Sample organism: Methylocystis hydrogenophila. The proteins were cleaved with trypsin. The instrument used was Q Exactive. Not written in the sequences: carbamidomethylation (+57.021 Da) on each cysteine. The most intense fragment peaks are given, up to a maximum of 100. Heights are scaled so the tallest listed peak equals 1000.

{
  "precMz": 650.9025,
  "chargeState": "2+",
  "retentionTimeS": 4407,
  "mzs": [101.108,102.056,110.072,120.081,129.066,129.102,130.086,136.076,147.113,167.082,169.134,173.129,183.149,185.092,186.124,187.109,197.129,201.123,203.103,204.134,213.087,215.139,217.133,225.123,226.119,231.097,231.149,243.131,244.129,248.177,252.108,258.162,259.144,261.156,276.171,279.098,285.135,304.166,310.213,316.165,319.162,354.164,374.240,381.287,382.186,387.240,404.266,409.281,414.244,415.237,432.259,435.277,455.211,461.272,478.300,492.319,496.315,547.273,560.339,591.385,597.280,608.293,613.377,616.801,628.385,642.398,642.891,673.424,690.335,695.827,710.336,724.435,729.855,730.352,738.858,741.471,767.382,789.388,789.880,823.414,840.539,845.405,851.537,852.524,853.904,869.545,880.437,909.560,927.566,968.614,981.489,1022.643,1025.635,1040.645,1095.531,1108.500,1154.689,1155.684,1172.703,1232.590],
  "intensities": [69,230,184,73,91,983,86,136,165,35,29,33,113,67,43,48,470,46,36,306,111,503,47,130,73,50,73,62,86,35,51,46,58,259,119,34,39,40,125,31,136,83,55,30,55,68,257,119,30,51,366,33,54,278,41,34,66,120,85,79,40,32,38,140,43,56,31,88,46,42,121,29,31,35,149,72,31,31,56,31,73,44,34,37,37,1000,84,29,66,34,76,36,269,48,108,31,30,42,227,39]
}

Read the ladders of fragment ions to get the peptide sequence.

The precursor at m/z 650.9025, charge 2+, has a neutral mass of 1299.790 Da.

y-ion ladder, read starting at the C-terminus, from H2O plus a proton (19.018):
y1 147.113: +128.095 = K
y2 261.156: +114.043 = N
y3 374.240: +113.084 = L/I
y4 461.272: +87.032 = S
y5 560.339: +99.067 = V
y6 673.424: +113.085 = L/I
y8 869.545: +196.121 = a gap that may be P + V (this step gives no order)
y9 968.614: +99.069 = V
y10 1025.635: +57.021 = G
y11 1172.703: +147.068 = F
Subtracting the last y ion from MH+: 128.09 = K

The b ladder begins at 1.007 (a proton) and is read from the N-terminus:
b2 276.171: +275.164 = a gap that may be F + K (this step gives no order)
b? 432.259: +156.088 = a gap that may be R, or G + V (this step gives no order)
b? 628.385: +196.126 = a gap that may be P + V (this step gives no order)
b? 741.471: +113.086 = L/I
b? 840.539: +99.068 = V
b? 927.566: +87.027 = S
b? 1040.645: +113.079 = L/I
b? 1154.689: +114.044 = N
(MH+ - H2O) less the final b ion: 128.10 = K

These singly charged ions give only part of the sequence: KFGV<gap 196.126>LVSLNK. Read L as L or I.

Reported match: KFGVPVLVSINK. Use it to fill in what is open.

PV accounts for the 196.126 gap (calc. 196.121).
Whole peptide: calculated 1299.791 Da, measured 1299.790.

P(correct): 0.99
Annotation: 101.11 a(1), 120.08 immonium F, 129.10 y(1)-H2O, 130.09 y(1)-NH3, 147.11 y(1), 244.13 y(2)-NH3, 248.18 a(2), 258.16 b(2)-H2O, 259.14 b(2)-NH3, 261.16 y(2), 276.17 b(2), 304.17 int(FGV), 310.21 int(PVL), 316.17 b(3)-NH3, 374.24 y(3), 404.27 a(4), 409.28 int(VPVL), 415.24 b(4)-NH3, 432.26 b(4), 435.28 y(8)++, 461.27 y(4), 496.32 int(PVLVS), 560.34 y(5), 628.39 b(6), 673.42 y(6), 724.44 b(7)-NH3, 741.47 b(7), 840.54 b(8), 851.54 y(8)-H2O, 852.52 y(8)-NH3, 869.55 y(8), 909.56 b(9)-H2O, 927.57 b(9), 968.61 y(9), 1022.64 b(10)-H2O, 1025.64 y(10), 1040.65 b(10), 1154.69 b(11), 1155.68 y(11)-NH3, 1172.70 y(11)
Likely co-fragmented peptide: EIETPFHNTGLYDLDGK/3 at m/z 650.31, with 204.13 y(2), 319.16 y(3), 547.27 y(5), 710.34 y(6), 823.41 y(7), 880.44 y(8), 981.49 y(9), 1095.53 y(10), 1232.59 y(11)